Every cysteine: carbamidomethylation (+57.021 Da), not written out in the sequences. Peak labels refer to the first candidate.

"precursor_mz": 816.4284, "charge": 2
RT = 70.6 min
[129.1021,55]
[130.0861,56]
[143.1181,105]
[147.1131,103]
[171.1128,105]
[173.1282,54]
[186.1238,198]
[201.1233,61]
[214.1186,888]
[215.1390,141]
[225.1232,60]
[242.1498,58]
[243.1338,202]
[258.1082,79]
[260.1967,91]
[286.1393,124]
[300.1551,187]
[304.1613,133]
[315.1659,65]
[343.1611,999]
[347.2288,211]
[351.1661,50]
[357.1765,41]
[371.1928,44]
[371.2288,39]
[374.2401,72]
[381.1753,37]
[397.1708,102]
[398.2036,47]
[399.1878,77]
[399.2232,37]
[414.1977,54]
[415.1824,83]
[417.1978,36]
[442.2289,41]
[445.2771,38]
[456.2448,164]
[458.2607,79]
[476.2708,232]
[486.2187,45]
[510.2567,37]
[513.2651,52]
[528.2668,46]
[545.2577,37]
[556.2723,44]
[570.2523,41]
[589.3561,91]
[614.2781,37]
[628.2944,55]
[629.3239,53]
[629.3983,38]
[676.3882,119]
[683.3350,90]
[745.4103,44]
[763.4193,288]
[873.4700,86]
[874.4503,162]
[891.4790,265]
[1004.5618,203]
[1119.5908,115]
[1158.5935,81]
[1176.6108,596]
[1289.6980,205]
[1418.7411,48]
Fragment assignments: y1 at 147.11 | y2 at 260.20 | y3 at 347.23 | y4 at 476.27 | y5 at 589.36 | y6 at 676.39 | y7 at 763.42 | y8 at 891.48 | y9 at 1004.56 | y10 at 1119.59 | y11 at 1176.61 | y12 at 1289.70 | y13 at 1418.74 | b2 at 214.12 | b3 at 343.16 | b4 at 456.24 | b5 at 513.27 | b6 at 628.29 | y1-H2O at 129.10 | y1-NH3 at 130.09 | y4-H2O at 458.26 | y7-H2O at 745.41 | y8-H2O at 873.47 | y8-NH3 at 874.45 | y11-H2O at 1158.59 | a2 at 186.12 | a3 at 315.17 | internal LG-CO at 143.12 | internal LG at 171.11 | internal SI-CO at 173.13 | internal SI at 201.12 | internal IE-CO at 215.14 | internal IE-H2O at 225.12 | internal IQ at 242.15 | internal IE at 243.13 | internal LGD at 286.14 | internal ELG at 300.16 | internal DIQ at 357.18 | internal LGDI at 399.22 | internal GDIQ at 414.20 | internal ELGD at 415.18 | internal SSIE at 417.20
Peptide matches:
* (carb)-GIELGDIQSSIESIK [99%]
Modified residues: carbamylation on the N-terminus; Formula: C69H118N18O27; Precursor error: +0.5 ppm; Cleavages seen: 13 of 14

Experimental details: In terms of species, the sample is from Homo sapiens. Sample conditions: clinical group: histologically normal; time: adult; material: CD4+ T cells; extract: basic reversed-phase peptide fractionation; method: basic reversed-phase fractionation, LTQ Orbitrap Elite; fraction: 10. Enzyme used for proteolysis: trypsin. The peptide ions were fragmented by HCD.